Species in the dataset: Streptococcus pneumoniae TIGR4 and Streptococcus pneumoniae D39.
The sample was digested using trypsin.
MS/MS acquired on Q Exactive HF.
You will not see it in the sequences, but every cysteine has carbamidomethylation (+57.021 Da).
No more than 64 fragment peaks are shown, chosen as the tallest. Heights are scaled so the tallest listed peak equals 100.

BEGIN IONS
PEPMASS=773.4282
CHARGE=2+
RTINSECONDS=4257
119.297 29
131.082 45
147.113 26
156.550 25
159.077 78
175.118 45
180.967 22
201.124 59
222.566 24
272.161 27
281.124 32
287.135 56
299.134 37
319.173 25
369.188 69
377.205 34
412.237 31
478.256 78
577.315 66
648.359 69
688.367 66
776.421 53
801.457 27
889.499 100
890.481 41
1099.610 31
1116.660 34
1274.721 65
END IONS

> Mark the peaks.
147.113 y1 +K; 377.205 y3 +TE; 478.256 y4 +T; 577.315 y5 +V; 648.359 y6 +A; 776.421 y7 +Q; 889.499 y8 +L; 159.077 b2 +SA; 272.161 b3 +I; 1099.610 y10-NH3; 131.082 a2; 201.124 internal IS; 287.135 internal SAQ

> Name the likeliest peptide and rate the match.
#1 SAISAQVLQAVTTEK - 0.99

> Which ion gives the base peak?
Ion: y8. m/z: 889.499. Corresponds to the last 8 residues (LQAVTTEK), charge 1+.

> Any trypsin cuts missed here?
No missed sites.

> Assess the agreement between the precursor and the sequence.
The m/z calculates to 773.4278, so the error is +0.6 ppm.

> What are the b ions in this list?
b2 and b3.